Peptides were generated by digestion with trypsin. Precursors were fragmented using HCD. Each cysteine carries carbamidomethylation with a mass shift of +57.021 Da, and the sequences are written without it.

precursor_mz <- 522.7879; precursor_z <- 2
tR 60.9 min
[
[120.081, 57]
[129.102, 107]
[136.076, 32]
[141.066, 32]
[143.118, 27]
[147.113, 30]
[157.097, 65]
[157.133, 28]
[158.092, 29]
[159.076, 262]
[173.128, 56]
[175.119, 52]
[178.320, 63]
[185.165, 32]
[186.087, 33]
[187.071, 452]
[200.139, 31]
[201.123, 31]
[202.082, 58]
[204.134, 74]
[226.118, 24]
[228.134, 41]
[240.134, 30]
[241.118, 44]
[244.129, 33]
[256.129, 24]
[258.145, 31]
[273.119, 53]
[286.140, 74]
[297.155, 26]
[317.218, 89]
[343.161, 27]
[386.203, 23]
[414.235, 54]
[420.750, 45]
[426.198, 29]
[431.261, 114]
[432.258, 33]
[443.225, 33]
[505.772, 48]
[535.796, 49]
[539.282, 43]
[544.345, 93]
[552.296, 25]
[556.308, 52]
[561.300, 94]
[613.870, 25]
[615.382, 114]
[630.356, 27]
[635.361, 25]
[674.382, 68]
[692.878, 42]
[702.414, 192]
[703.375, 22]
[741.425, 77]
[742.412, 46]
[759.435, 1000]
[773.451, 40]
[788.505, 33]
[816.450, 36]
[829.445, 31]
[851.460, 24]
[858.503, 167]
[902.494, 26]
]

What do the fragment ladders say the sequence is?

A precursor at m/z 522.7879 with charge 2+ means a neutral mass of 1043.561 Da.

y ladder as read from the C-terminus, with water plus a proton (19.018) as the base:
y1 147.113: +128.095 = K
y2 204.134: +57.021 = G
y3 317.218: +113.084 = L/I
y4 431.261: +114.043 = N
y5 544.345: +113.084 = L/I
y6 615.382: +71.037 = A
y7 702.414: +87.032 = S
y8 759.435: +57.021 = G
y9 858.503: +99.068 = V
Between the last y ion and the whole peptide (MH+): 186.07 = possibly W, or A + D, or E + G

The b series is read from the N-terminus and starts from a proton (1.007):
b? 187.071: +186.064 = possibly W, or A + D, or E + G
b? 286.140: +99.069 = V
b? 343.161: +57.021 = G

Combined: <gap 186.064>VGSALNLGK. These steps give only the mass of each gap. Each L may be isoleucine.

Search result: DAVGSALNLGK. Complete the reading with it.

186.064 Da is DA, whose residues add up to 186.064.
Whole peptide: calculated 1043.561 Da, measured 1043.561.

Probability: 0.99
Peak labels: [(129.102, "y1-H2O"), (147.113, "y1"), (157.097, "internal VG"), (159.076, "a2"), (187.071, "b2"), (200.139, "internal LN-CO"), (204.134, "y2"), (226.118, "internal VGS-H2O"), (228.134, "internal LN"), (244.129, "internal VGS"), (258.145, "a3"), (286.140, "b3"), (317.218, "y3"), (343.161, "b4"), (414.235, "y4-NH3"), (420.750, "y9-H2O++"), (431.261, "y4"), (544.345, "y5"), (615.382, "y6"), (702.414, "y7"), (741.425, "y8-H2O"), (742.412, "y8-NH3"), (759.435, "y8"), (858.503, "y9")]
Probably mixed in: LSNAAFVDKAPAEVIEKER [z=4] - y1 175.119, b2 201.123, b4 386.203, y3 432.258, y4 561.300, y5 674.382, b7 703.375, y6 773.451, y7 902.494